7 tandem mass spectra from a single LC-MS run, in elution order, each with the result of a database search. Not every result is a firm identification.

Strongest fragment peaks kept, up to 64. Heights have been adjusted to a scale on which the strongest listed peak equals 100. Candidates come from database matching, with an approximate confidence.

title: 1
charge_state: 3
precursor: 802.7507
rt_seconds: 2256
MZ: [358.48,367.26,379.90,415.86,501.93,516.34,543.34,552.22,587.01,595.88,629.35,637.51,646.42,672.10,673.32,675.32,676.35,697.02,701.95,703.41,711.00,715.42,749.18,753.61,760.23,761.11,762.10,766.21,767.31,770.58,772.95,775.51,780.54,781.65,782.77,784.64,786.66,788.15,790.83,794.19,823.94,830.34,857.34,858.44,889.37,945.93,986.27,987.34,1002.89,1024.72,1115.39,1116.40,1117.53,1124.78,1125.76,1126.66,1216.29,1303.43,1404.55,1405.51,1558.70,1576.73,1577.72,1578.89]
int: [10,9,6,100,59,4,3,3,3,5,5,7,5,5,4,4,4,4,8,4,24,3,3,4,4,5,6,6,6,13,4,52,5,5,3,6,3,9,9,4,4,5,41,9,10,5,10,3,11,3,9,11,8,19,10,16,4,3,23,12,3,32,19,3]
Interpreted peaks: 516.34 -> y4, 629.35 -> y5 +L, 857.34 -> y7 +PM, 986.27 -> y8 +E, 1115.39 -> y9 +E, 1216.29 -> y10 +T, 1303.43 -> y11 +S, 1404.55 -> y12 +T, 1576.73 -> y14 +GD, 715.42 -> b2 +(tmt)-QK(tmt), 358.48 -> b2²⁺, 830.34 -> b3 +N(deam), 415.86 -> b3²⁺, 501.93 -> b5²⁺ +GD, 552.22 -> b6²⁺ +T, 595.88 -> b7²⁺ +S, 646.42 -> b8²⁺ +T, 711.00 -> b9²⁺ +E, 775.51 -> b10²⁺ +E, 823.94 -> b11²⁺ +P, 889.37 -> b12²⁺ +M, 945.93 -> b13²⁺ +L, 1002.89 -> b14²⁺ +N, 1116.40 -> b16²⁺ +VQ, 858.44 -> y7 13C, 987.34 -> y8 13C, 1405.51 -> y12 13C, 1577.72 -> y14 13C
Putative peptide: (tmt)-QK(tmt)N(deam)GDTSTEEPMLNVQR (prob. 98%)

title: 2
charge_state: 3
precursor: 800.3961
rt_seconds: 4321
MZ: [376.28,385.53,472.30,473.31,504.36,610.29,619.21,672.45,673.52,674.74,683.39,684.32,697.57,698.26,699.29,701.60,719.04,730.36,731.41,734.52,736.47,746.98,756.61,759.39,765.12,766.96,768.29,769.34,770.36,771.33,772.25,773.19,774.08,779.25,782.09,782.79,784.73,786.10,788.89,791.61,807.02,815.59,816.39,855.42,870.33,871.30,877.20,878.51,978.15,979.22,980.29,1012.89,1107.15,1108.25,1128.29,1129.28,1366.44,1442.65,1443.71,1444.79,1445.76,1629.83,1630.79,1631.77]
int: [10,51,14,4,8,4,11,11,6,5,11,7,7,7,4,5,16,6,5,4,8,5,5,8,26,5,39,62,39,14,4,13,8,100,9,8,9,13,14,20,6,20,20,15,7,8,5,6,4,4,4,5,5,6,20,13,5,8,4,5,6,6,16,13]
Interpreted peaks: 376.28 -> y1 +K(tmt), 504.36 -> y3 +GA, 672.45 -> y5 +PA, 769.34 -> y6 +P, 385.53 -> y6²⁺, 870.33 -> y7 +T, 730.36 -> b4, 619.21 -> b8²⁺, 683.39 -> b9²⁺ +E, 765.12 -> b10²⁺ +Y, 1629.83 -> b11 +T, 815.59 -> b11²⁺, 673.52 -> y5 13C, 770.36 -> y6 13C
Putative peptide: (tmt)-DAWQM(ox)TEEEYTPPAGAK(tmt) selected as M+1 (prob. 95%)

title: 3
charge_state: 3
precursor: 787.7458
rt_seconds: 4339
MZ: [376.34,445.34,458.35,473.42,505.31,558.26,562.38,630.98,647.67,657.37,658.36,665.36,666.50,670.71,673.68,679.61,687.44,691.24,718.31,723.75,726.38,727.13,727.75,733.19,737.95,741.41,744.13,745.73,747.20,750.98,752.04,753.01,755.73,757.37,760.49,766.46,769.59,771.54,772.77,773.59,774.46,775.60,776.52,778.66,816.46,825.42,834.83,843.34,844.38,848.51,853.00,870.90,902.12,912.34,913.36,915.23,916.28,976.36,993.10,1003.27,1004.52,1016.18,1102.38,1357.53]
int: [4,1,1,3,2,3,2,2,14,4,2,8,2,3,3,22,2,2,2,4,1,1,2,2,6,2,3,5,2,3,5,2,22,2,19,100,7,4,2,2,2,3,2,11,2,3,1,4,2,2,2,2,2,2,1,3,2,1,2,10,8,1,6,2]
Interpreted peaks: 376.34 -> y1 +K(tmt), 665.36 -> y3 +C(cam)E, 778.66 -> y4 +L, 630.98 -> y8²⁺, 679.61 -> y9²⁺ +P, 902.12 -> y13²⁺, 558.26 -> b3 +(tmt)-SQI, 657.37 -> b4 +V, 1003.27 -> b7 +SVC(cam), 848.51 -> b13²⁺, 760.49 -> y4-H2O, 825.42 -> b6-H2O, 658.36 -> b4 13C, 666.50 -> y3 13C
Putative peptide: (tmt)-SQIVSVC(cam)PPM(ox)THLC(cam)EK(tmt) selected as M+1 (prob. 85%); else (tmt)-SQIVSVC(cam)PP(ox)MTHLC(cam)EK(tmt) selected as M+1 (prob. 10%)
The site of the modification is ambiguous.

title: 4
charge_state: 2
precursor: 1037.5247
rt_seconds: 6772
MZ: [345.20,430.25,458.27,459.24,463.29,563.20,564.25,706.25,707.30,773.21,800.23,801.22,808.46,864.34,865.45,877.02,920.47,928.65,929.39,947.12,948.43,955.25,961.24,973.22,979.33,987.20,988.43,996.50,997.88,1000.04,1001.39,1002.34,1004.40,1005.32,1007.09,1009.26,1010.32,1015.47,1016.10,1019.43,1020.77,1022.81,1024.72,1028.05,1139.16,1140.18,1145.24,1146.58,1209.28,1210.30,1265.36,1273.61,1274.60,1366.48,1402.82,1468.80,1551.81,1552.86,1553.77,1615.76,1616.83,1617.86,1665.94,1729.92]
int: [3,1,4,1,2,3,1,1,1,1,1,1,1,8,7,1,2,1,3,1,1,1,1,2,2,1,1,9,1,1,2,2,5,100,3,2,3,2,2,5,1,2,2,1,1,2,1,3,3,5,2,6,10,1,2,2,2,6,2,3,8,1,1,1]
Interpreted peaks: 463.29 -> y2 +SK(tmt), 864.34 -> y7, 1273.61 -> y10 +FM(ox)D, 1615.76 -> y13 +PNM, 345.20 -> b1 +(tmt)-D, 458.27 -> b2 +I, 929.39 -> b6-H2O, 459.24 -> b2 13C
Putative peptide: (tmt)-DIPNMFM(ox)DSAGSVSK(tmt) selected as M+1 (prob. 80%)

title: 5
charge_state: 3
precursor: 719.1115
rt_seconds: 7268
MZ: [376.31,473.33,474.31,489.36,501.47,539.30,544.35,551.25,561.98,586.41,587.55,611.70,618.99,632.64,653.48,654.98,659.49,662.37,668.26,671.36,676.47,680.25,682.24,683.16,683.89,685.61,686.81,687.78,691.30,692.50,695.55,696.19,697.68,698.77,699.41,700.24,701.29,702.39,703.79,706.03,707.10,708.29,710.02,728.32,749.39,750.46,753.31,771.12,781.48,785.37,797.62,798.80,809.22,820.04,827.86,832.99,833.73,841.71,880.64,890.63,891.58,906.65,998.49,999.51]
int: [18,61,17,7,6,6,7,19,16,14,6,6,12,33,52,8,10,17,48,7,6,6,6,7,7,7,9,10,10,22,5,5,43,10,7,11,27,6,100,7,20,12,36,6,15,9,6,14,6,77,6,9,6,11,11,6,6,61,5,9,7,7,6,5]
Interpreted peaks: 376.31 -> y1 +K(tmt), 473.33 -> y2 +P, 586.41 -> y3 +L, 749.39 -> y4 +Y, 692.50 -> y10²⁺, 551.25 -> b6²⁺, 632.64 -> b7²⁺ +Y, 668.26 -> b8²⁺ +A, 703.79 -> b9²⁺ +A, 785.37 -> b10²⁺ +Y, 841.71 -> b11²⁺ +L, 618.99 -> y9-H2O²⁺, 474.31 -> y2 13C, 750.46 -> y4 13C
Putative peptide: (tmt)-K(tmt)AIETVYAAYLPK(tmt) selected as M+1 (prob. 99%)

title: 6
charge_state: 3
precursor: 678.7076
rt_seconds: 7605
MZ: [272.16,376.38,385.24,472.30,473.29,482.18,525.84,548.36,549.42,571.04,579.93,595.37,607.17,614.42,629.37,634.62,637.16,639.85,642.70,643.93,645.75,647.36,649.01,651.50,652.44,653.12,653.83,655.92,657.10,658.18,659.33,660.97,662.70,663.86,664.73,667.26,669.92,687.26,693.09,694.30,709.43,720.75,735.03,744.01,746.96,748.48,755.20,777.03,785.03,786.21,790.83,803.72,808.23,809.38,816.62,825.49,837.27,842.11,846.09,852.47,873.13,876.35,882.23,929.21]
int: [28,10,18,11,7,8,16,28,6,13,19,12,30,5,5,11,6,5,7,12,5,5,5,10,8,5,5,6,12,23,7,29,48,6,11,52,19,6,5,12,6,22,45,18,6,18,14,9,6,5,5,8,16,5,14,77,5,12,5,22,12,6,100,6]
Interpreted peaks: 272.16 -> y2 +PR, 385.24 -> y3 +I, 548.36 -> y4 +Y, 748.48 -> y6 +SI, 579.93 -> b9²⁺, 643.93 -> b10²⁺ +Q, 744.01 -> b12²⁺ +SI, 825.49 -> b13²⁺ +Y, 882.23 -> b14²⁺ +I, 571.04 -> b9-H2O²⁺, 735.03 -> b12-H2O²⁺, 816.62 -> b13-H2O²⁺, 873.13 -> b14-H2O²⁺, 549.42 -> y4 13C
Putative peptide: (tmt)-PLSDISSQTQSIYIPR (prob. 90%)

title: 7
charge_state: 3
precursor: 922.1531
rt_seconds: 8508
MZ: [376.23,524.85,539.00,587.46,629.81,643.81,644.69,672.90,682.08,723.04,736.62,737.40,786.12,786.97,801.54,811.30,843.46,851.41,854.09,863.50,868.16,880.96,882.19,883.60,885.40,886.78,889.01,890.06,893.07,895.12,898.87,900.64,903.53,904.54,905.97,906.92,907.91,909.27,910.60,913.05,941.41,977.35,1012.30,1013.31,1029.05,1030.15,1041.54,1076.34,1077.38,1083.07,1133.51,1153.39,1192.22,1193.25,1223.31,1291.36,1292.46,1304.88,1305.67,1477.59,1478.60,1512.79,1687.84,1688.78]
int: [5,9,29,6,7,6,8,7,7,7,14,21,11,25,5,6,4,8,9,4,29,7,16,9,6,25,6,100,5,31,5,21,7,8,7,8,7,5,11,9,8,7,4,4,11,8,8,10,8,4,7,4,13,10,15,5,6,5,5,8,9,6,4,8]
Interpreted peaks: 682.08 -> y6, 811.30 -> y7 +E, 882.19 -> y8 +A, 1029.05 -> y9 +F, 1192.22 -> y10 +Y, 1291.36 -> y11 +V, 1477.59 -> y13 +GE, 851.41 -> b3 +(tmt)-YK(tmt)T, 1076.34 -> b5 +PQ, 539.00 -> b5²⁺, 643.81 -> b7²⁺ +PI, 736.62 -> b9²⁺ +GE, 786.12 -> b10²⁺ +V, 868.16 -> b11²⁺ +Y, 941.41 -> b12²⁺ +F, 1041.54 -> b14²⁺ +AE, 1223.31 -> b17²⁺ +TFD, 1030.15 -> y9 13C, 1077.38 -> b5 13C, 1193.25 -> y10 13C, 1478.60 -> y13 13C
Putative peptide: (tmt)-YK(tmt)TPQPIGEVYFAETFDSGR selected as M+1 (prob. 99%)

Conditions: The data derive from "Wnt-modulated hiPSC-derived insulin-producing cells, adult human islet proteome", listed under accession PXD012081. Derived from Homo sapiens. Conditions of this sample: run type: fraction series; material: hiPSC-derived pancreatic endocrine cells and adult pancreatic islets (mixed in TMT pool); extract: basic pH reversed-phase peptide fraction. Proteins were proteolysed with trypsin. The peptide ions were fragmented by CID; the mass spectrometer was Orbitrap Fusion. Fragments were measured at unit resolution, so match them within 0.5 m/z.